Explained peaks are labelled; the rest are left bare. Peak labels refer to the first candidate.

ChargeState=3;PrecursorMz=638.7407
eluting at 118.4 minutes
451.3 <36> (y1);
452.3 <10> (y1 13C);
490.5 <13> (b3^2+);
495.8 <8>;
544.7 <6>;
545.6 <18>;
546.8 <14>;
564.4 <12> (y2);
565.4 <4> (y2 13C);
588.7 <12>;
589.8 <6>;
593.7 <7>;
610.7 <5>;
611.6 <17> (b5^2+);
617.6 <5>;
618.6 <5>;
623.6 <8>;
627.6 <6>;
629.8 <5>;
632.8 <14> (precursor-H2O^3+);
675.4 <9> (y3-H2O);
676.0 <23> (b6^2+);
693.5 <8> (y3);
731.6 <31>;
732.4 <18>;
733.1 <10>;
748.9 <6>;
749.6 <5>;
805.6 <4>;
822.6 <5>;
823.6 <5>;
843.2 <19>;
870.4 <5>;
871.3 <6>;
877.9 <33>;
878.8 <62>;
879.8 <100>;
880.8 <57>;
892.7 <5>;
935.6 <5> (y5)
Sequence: [+304.2071]-LK[+304.2071]ELEELK[+304.2071] [95%]
Chemical formula: C69[13C]21H155N13[15N]6O24
Calculated monoisotopic mass: 1913.2019 Da
Error: -0.9 ppm
Intensity explained: 24%
Bonds covered: 4 of 7
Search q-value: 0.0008
Source protein: Protein moonraker (KIAA0753, Q2KHM9)
Residues: 622-629
Organism: Homo sapiens
Measured neutral mass: 1913.200 Da

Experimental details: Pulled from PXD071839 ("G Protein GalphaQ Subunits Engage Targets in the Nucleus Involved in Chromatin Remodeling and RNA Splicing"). Biological source: Homo sapiens. Sample conditions: strain: HEK293A; material: cells; extract: streptavidin pulldown of biotinylated proteins; multiplexed conditions: Galphaq(Q209L)-TurboID, Galphaq(wild type)-TurboID, TurboID-CaaX control. Digestion of the proteins employed trypsin. Measured on Orbitrap Fusion (CID). Low-resolution MS/MS; allow 0.5 m/z on fragment masses.